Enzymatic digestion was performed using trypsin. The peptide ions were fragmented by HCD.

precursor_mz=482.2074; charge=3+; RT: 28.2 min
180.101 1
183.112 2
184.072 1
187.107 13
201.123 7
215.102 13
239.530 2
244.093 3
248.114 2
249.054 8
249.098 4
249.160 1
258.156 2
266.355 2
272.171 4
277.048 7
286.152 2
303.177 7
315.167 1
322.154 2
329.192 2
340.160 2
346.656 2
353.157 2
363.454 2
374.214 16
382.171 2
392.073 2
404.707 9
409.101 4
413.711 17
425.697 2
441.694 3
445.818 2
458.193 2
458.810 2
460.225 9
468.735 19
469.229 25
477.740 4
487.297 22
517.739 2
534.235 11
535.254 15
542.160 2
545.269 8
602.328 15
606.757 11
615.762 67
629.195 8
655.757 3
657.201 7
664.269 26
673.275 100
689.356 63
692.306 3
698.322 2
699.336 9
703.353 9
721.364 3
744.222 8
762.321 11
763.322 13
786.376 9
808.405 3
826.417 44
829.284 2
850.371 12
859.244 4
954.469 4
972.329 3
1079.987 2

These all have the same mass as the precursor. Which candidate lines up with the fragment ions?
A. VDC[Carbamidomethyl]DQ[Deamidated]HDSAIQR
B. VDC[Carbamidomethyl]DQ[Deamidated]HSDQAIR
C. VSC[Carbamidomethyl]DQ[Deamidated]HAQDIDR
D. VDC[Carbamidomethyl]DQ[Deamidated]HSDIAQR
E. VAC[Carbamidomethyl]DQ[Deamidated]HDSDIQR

D

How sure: probable, 95%
Fragment matches:
y2 303.177
y3 374.214
y4 487.297
y5 602.328
y6 689.356
y7 826.417
y7++ 413.711
y10++ 615.762
y11++ 673.275
b2 215.102
y2-NH3 286.152
y7-H2O 808.405
y7-H2O++ 404.707
y8-H2O++ 469.229
y10-H2O++ 606.757
y11-H2O++ 664.269
a2 187.107